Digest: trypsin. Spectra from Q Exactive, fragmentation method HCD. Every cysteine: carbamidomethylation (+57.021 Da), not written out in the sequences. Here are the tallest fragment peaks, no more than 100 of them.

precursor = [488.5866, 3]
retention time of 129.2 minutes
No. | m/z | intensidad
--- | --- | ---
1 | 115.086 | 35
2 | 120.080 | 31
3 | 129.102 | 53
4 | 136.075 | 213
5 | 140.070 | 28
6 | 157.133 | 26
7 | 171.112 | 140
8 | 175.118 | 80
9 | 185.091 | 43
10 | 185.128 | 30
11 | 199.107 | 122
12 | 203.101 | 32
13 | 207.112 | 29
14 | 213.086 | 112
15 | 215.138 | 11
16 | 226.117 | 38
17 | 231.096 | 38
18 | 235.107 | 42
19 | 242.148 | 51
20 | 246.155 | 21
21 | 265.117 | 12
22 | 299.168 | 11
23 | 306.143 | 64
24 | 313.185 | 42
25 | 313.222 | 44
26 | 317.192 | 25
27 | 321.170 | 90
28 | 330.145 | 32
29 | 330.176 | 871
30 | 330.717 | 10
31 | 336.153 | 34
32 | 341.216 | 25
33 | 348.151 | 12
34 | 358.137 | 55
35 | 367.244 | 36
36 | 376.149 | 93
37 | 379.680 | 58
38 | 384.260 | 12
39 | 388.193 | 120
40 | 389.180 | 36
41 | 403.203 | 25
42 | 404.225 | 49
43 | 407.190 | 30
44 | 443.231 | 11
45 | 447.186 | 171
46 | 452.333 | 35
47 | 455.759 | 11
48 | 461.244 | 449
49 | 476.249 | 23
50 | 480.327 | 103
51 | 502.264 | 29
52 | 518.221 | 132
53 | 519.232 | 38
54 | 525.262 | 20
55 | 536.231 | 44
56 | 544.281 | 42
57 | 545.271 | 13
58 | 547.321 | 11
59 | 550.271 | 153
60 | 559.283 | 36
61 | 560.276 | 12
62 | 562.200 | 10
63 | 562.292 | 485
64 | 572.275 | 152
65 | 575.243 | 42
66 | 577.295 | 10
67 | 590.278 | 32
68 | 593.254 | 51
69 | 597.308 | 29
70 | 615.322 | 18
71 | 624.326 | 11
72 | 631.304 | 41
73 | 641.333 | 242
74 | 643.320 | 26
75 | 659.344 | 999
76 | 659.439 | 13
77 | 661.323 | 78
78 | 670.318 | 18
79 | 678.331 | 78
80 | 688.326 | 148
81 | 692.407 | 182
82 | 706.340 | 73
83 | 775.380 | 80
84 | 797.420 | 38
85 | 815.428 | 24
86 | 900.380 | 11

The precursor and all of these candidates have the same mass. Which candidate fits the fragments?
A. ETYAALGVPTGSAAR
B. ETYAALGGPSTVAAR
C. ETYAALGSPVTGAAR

A; ETYAALGVPTGSAAR. The counts of b and y ions that match are 12 for A, 7 for B and 7 for C.

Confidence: 99%
Identified fragments: y1 = 175.118 | y2 = 246.155 | y3 = 317.192 | y4 = 404.225 | y5 = 461.244 | y6 = 562.292 | y7 = 659.344 | y7(2+) = 330.176 | y9 = 815.428 | b2 = 231.096 | b5 = 536.231 | b7 = 706.340 | y5-18 = 443.231 | y6-18 = 544.281 | y6-17 = 545.271 | y7-18 = 641.333 | y7-18(2+) = 321.170 | y9-18 = 797.420 | y10-18(2+) = 455.759 | b2-18 = 213.086 | b3-18 = 376.149 | b4-18 = 447.186 | b5-18 = 518.221 | b6-18 = 631.304 | b7-18 = 688.326 | a2 = 203.101 | int AL-28 = 157.133 | int LG = 171.112 | int AL = 185.128 | int PT = 199.107 | int YA-28 = 207.112 | int YA = 235.107 | int ALG = 242.148 | int TY = 265.117 | int YAA = 306.143 | int AALG = 313.185 | int TYA = 336.153 | int ALGV = 341.216 | int TYAA = 407.190 | immonium Y = 136.075